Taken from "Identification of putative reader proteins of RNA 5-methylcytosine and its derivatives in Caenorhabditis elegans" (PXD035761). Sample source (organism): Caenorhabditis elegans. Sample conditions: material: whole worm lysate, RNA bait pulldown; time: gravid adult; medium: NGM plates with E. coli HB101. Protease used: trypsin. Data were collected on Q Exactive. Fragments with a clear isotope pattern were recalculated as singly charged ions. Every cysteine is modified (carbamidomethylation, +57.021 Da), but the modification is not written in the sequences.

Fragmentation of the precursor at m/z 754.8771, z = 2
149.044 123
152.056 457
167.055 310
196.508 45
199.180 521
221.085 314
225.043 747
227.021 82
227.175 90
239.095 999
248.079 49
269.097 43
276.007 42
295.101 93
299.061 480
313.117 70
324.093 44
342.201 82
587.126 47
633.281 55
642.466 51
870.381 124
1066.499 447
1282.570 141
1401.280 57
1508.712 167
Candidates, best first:
- LIDTPVSYEEQSK, probability 0.90
Modified residues: none; Molecular formula: C66H105N15O25; Monoisotopic mass: 1507.7406 Da; Matched intensity: 26%; Bonds covered: 4 of 12; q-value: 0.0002; From protein: Exocyst complex component 2 (sec-5, Q22706); Location: 344-356; Organism: Caenorhabditis elegans; Observed mass: 1507.740 Da
Peaks accounted for: a2 199.180, y9 1066.499, y11 1282.570, y7 870.381, b2 227.175, b3 342.201, y11-17^2 633.281